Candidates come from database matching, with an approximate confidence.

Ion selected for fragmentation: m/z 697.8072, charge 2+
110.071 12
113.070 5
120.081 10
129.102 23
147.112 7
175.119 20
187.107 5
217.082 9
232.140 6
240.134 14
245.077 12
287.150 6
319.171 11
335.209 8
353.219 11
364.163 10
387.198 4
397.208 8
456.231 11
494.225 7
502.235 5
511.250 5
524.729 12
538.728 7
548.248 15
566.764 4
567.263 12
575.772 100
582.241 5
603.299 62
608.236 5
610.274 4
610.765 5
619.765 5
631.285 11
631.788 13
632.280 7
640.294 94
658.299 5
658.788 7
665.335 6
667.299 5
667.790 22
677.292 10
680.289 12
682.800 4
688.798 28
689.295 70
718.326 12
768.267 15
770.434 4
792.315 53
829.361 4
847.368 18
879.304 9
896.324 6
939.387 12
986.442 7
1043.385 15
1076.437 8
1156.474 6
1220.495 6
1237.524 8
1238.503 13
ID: DEFREDFHSGR 0.99
Formula: C59H83N19O21
Precursor error: -0.9 ppm
Bonds covered: 10 of 10
Residues the ladder does not order: none
Ions assigned: 110.071 [Imm-H] | 120.081 [Imm-F] | 175.119 [y1] | 217.082 [a2] | 232.140 [y2] | 245.077 [b2] | 319.171 [y3] | 456.231 [y4] | 502.235 [y8 2+] | 538.728 [b8 2+] | 548.248 [b4] | 566.764 [y9-H2O 2+] | 567.263 [y9-NH3 2+] | 575.772 [y9 2+] | 582.241 [b9 2+] | 603.299 [y5] | 631.285 [y10-H2O 2+] | 631.788 [y10-H2O 2+ isotope] | 640.294 [y10 2+] | 677.292 [b5] | 688.798 [prec-H2O 2+] | 689.295 [prec-NH3 2+] | 718.326 [y6] | 792.315 [b6] | 829.361 [y7-H2O] | 847.368 [y7] | 939.387 [b7] | 986.442 [y8-NH3] | 1076.437 [b8] | 1220.495 [b10]

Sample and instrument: Acquired with HCD fragmentation. The sample consists of synthetic peptides.